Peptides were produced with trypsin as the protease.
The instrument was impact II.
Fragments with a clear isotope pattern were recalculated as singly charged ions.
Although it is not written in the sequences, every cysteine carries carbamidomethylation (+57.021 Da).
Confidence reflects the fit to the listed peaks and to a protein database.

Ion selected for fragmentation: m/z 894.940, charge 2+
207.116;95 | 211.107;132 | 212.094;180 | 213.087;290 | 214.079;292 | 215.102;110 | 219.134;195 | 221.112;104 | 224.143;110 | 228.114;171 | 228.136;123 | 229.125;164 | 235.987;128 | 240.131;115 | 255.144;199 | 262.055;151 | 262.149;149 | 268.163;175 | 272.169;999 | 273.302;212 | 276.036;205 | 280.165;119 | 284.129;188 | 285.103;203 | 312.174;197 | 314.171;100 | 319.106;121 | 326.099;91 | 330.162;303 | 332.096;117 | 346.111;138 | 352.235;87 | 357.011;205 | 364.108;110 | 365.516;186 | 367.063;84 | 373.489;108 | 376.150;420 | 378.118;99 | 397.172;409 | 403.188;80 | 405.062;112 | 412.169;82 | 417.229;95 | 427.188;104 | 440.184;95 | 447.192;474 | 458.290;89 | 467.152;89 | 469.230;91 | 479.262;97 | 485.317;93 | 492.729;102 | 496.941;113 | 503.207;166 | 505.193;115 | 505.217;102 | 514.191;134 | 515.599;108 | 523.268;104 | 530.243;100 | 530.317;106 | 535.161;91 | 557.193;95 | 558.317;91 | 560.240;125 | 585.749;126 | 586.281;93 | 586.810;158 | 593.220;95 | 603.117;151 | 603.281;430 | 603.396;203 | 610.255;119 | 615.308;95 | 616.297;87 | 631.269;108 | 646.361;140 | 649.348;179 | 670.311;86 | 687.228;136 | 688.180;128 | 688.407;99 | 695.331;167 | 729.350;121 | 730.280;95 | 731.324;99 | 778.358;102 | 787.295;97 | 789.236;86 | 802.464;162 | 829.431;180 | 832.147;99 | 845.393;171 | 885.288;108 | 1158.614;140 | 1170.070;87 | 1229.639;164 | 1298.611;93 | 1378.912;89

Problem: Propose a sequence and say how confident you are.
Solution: (+42.01)-AAPDYALTDLIESDPR
Confidence: 99%

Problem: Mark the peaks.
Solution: 272.17 y2 | 603.28 y5 | 829.43 y7 | 523.27 y9^2+ | 1158.61 y10 | 1229.64 y11 | 397.17 b4 | 560.24 b5 | 631.27 b6 | 845.39 b8 | 255.14 y2-17 | 376.15 internal-PDY

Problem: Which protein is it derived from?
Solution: Long-chain-fatty-acid--CoA ligase 2 (FAA2, P39518), residues 2 to 17.